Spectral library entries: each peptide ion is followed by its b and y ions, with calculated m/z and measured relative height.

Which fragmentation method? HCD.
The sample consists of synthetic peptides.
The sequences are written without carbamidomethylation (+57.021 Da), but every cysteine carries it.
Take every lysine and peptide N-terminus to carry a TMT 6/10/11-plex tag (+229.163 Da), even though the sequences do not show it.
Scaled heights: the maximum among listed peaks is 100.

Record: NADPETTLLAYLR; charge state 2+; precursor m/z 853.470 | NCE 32
175.119 11 <y1>
288.203 2 <y2>
344.213 10 <b1>
415.250 8 <b2>
451.266 2 <y3>
522.303 2 <y4>
530.277 100 <b3>
635.388 2 <y5>
748.472 2 <y6>
756.373 4 <b5>
849.519 2 <y7>
857.420 2 <b6>
950.567 6 <y8>
958.468 3 <b7>
1071.552 5 <b8>
1176.662 84 <y10>
1184.636 4 <b9>
1255.673 5 <b10>
1291.689 6 <y11>
1362.726 5 <y12>
1418.736 2 <b11>
1531.821 2 <b12>

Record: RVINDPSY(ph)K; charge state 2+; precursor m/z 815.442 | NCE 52
376.276 40 <y1>
386.271 100 <b1>
414.250 5 <b5++>
485.340 12 <b2>
598.424 12 <b3>
619.305 9 <y2>
706.337 7 <y3>
712.467 37 <b4>
803.390 22 <y4>
827.494 77 <b5>

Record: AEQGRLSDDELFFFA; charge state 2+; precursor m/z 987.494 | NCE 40
237.123 16 <y2>
301.207 11 <b1>
430.250 16 <b2>
486.277 6 <b7++>
543.791 36 <b8++>
558.308 10 <b3>
601.304 100 <b9++>
615.330 5 <b4>
665.825 72 <b10++>
722.367 20 <b11++>
771.431 4 <b5>
795.902 10 <b12++>
1086.574 12 <b8>
1201.601 20 <b9>
1330.644 8 <b10>

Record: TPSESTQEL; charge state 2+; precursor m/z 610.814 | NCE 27
132.102 17 <y1>
261.145 19 <y2>
331.218 18 <b1>
389.203 11 <y3>
490.251 6 <y4>
515.303 14 <b3>
644.345 68 <b4>
731.377 79 <b5>
832.425 81 <b6>
960.484 100 <b7>
1089.526 15 <b8>

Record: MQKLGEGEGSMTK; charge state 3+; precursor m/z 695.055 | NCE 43
361.211 77 <b1>
376.276 100 <y1>
423.767 40 <b3++>
477.323 69 <y2>
480.309 17 <b4++>
489.269 61 <b2>
508.820 19 <b5++>
573.341 36 <b6++>
601.852 12 <b7++>
608.364 21 <y3>
666.373 17 <b8++>
694.884 21 <b9++>
695.396 93 <y4>
738.400 22 <b10++>
752.417 37 <y5>
846.527 9 <b3>
861.977 4 <y12++>
881.460 7 <y6>
938.481 23 <y7>
1016.633 3 <b5>
1067.524 5 <y8>
1124.546 19 <y9>
1237.630 8 <y10>
1331.739 3 <b8>

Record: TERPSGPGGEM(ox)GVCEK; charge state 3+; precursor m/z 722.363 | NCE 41
308.684 12 <b3++>
331.218 13 <b1>
333.178 10 <y3++>
357.211 1 <b4++>
376.276 70 <y1>
400.727 5 <b5++>
429.238 8 <b6++>
460.260 26 <b2>
477.764 3 <b7++>
505.318 44 <y2>
506.275 3 <b8++>
534.785 15 <b9++>
599.307 69 <b10++>
616.362 13 <b3>
665.349 100 <y3>
672.824 3 <b11++>
713.414 1 <b4>
750.869 1 <b13++>
764.417 16 <y4>
800.446 3 <b5>
821.439 51 <y5>
857.468 6 <b6>
895.406 2 <b15++>
917.935 1 <y15++>
968.474 2 <y6>
1068.564 5 <b9>
1197.606 12 <b10>
1789.805 4 <b15>